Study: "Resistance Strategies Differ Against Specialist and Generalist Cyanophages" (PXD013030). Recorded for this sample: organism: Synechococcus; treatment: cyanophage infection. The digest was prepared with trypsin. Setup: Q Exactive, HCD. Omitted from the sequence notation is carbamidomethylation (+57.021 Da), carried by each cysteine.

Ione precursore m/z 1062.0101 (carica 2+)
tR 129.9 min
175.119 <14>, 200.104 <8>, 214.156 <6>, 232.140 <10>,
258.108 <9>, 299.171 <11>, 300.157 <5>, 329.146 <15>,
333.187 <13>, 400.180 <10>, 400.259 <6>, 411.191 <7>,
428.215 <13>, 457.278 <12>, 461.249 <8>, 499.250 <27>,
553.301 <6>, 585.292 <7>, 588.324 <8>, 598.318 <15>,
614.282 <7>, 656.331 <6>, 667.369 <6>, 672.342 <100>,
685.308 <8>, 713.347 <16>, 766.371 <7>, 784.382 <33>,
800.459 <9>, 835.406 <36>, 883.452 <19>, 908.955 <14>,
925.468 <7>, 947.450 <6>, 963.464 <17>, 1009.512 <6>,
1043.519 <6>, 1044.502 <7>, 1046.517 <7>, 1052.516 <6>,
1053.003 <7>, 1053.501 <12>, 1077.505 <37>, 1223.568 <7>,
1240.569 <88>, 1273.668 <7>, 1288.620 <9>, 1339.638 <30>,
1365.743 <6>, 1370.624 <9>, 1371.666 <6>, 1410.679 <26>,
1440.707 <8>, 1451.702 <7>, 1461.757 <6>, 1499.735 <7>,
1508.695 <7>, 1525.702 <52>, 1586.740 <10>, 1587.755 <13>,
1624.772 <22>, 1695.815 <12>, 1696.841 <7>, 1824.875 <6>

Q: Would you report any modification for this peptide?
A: No, none to report.

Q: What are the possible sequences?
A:
- VAQEAVDAVYNQYPNGATGR (almost certain)

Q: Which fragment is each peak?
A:
175.119 → y1+
232.140 → y2+
333.187 → y3+
461.249 → y5+
672.342 → y7+
835.406 → y8+
963.464 → y9+
1077.505 → y10+
1240.569 → y11+
1339.638 → y12+
1410.679 → y13+
1525.702 → y14+
1624.772 → y15+
1695.815 → y16+
299.171 → b3+
428.215 → b4+
499.250 → b5+
598.318 → b6+
713.347 → b7+
784.382 → b8+
883.452 → b9+
1046.517 → b10+
1288.620 → b12+
411.191 → b4-NH3+
766.371 → b8-H2O+
1053.003 → p-H2O++
1053.501 → p-NH3++
200.104 → internal-AQ
258.108 → internal-QE
300.157 → internal-EAV
329.146 → internal-AQE
400.180 → internal-AQEA

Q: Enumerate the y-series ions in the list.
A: y1, y2, y3, y5, y7, y8, y9, y10, y11, y12, y13, y14, y15 and y16.

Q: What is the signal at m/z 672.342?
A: What appears at m/z 672.342 is y7+, namely the last 7 residues (PNGATGR), charge 1+.

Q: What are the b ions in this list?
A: b3, b4, b5, b6, b7, b8, b9, b10 and b12.

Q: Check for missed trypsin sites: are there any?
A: It has none.